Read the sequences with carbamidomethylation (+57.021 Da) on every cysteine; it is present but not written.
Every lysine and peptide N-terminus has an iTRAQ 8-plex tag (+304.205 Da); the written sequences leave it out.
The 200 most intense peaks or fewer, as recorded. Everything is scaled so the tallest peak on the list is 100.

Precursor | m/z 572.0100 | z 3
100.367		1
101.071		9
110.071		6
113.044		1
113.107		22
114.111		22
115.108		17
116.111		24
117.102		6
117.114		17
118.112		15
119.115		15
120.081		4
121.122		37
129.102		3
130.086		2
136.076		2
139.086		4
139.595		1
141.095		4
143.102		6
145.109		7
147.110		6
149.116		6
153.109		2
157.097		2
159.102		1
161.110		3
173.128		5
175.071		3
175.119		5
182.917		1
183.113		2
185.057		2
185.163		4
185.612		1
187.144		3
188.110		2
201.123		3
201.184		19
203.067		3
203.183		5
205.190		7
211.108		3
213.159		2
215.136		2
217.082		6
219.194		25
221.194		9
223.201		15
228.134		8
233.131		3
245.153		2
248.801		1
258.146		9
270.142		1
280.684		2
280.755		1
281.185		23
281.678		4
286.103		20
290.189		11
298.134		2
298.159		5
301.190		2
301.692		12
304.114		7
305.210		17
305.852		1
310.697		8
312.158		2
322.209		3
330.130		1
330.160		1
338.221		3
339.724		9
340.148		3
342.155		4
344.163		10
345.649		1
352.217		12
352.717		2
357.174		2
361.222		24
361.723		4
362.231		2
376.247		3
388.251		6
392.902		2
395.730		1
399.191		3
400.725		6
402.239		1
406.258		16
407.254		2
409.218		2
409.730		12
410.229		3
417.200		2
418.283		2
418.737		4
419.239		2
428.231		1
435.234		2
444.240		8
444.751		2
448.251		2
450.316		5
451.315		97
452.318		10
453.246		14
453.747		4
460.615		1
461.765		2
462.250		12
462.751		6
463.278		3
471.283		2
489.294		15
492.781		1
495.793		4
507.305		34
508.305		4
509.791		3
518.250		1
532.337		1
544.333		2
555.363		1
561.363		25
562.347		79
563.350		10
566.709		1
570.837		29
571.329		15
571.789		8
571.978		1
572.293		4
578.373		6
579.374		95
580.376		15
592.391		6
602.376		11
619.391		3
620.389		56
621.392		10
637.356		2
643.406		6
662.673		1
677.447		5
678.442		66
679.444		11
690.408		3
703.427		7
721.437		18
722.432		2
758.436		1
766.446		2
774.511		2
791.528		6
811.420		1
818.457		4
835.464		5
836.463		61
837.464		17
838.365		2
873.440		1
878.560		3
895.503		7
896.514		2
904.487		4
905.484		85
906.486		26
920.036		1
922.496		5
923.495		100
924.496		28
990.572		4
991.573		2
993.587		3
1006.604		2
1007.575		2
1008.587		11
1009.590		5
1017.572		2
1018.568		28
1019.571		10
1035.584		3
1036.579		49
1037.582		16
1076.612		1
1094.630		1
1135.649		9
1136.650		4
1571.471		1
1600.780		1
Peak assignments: y1 +K (451.315), y2 +Q (579.374), y2++ (290.189), y3 +V (678.442), y3++ (339.724), y4 +L (791.528), y5 +S (878.560), y6 +D (993.587), y7 +T (1094.630), b1 +T (406.258), b2 +T (507.305), b3 +L (620.389), b4 +T (721.437), b5 +D (836.463), b6 +S (923.495), b7 +L (1036.579), b8 +V (1135.649), y2-H2O (561.363), y2-NH3 (562.347), y2-NH3++ (281.678), y7-H2O (1076.612), b2-H2O (489.294), b3-H2O (602.376), b4-H2O (703.427), b5-H2O (818.457), b6-H2O (905.484), b7-H2O (1018.568), a3 (592.391), a6 (895.503), a7 (1008.587), int SL-CO (173.128), int DS-CO (175.071), int SL-H2O (183.113), int LV-CO (185.163), int TL-CO (187.144), int SL (201.123), int DS (203.067), int LV (213.159), int TL (215.136), int TD (217.082), int VQ (228.134), int TDS-H2O (286.103), int TDS (304.114), immonium Q (101.071), tag ion (305.210), reporter (113.107), reporter (114.111), reporter (115.108), reporter (116.111), reporter (117.102), reporter (117.114), reporter (118.112), reporter (119.115), reporter (121.122), y1 13C (452.318), b2 13C (508.305), y2-NH3 13C (563.350), y2 13C (580.376), b3 13C (621.392), y3 13C (679.444), b5 13C (837.464), a6 13C (896.514), b6-H2O 13C (906.486), b6 13C (924.496), a7 13C (1009.590), b7-H2O 13C (1019.571), b7 13C (1037.582), b8 13C (1136.650)
Best hit: TTLTDSLVQK
Match probability: 99%
PTMs: only the fixed ones | Error: -3.0 ppm | Explained intensity: 71% | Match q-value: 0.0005 | Protein's organism: Phaeodactylum tricornutum | Neutral mass: 1713.008 Da | Residues whose order the peaks leave open: none

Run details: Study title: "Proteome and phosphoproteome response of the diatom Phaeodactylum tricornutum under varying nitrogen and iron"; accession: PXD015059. Sample species: Phaeodactylum tricornutum. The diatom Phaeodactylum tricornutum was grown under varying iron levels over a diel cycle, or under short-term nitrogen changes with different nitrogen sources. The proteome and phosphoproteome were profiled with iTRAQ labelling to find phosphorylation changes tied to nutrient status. Trypsin digestion, iTRAQ 8-plex labelling, fractionation, IMAC phosphopeptide enrichment for phospho runs, LC-MS/MS on LTQ Orbitrap Velos or Velos Pro. The protease here was trypsin. MS instrument: LTQ Orbitrap Velos.